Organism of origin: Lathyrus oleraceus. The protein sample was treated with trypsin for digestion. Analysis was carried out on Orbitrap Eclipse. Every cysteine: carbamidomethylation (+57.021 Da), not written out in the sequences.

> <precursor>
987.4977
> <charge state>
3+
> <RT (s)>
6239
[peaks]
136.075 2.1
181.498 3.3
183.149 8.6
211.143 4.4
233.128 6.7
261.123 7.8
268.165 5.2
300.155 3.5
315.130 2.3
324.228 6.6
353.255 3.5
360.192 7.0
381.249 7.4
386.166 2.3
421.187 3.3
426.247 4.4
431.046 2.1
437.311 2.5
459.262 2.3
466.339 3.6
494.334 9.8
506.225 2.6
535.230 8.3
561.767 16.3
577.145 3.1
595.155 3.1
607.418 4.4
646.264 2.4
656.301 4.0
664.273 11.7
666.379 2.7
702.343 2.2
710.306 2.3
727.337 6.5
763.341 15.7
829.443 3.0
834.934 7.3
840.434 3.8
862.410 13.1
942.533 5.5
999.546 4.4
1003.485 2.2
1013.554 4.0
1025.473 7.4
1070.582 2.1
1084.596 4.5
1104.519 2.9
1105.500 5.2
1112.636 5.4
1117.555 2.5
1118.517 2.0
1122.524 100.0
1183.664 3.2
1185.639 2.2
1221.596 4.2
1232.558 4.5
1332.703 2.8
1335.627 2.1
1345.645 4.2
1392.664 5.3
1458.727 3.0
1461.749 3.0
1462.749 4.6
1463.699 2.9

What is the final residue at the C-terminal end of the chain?
K, that is, lysine.

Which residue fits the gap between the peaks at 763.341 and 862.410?
With a residue mass of 99.068, valine (V) matches the gap of 99.069.

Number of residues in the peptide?
Number of residues: 28.

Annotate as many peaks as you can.
421.19 y4+ | 535.23 y5+ | 664.27 y6+ | 763.34 y7+ | 862.41 y8+ | 1025.47 y9+ | 1122.52 y10+ | 561.77 y10++ | 1221.60 y11+ | 1335.63 y12+ | 1392.66 y13+ | 1463.70 y14+ | 268.17 b3+ | 381.25 b4+ | 494.33 b5+ | 607.42 b6+ | 999.55 b9+ | 1112.64 b10+ | 1183.66 b11+ | 646.26 y6-H2O+ | 1104.52 y10-H2O+ | 1105.50 y10-NH3+ | 353.26 a4+ | 466.34 a5+ | 183.15 internal-LP-CO | 211.14 internal-LP | 233.13 internal-PY-CO | 261.12 internal-PY | 315.13 internal-GQE | 324.23 internal-LPI | 360.19 internal-VPY | 386.17 internal-AGQE | 437.31 internal-LPII | 459.26 internal-VPYV | 506.23 internal-LNDY | 666.38 internal-PIILND | 702.34 internal-PYVVEN | 136.08 imm. Y

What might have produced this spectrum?
GLPIILNDYIAGQEAGNVPYVVENGCGK [99%]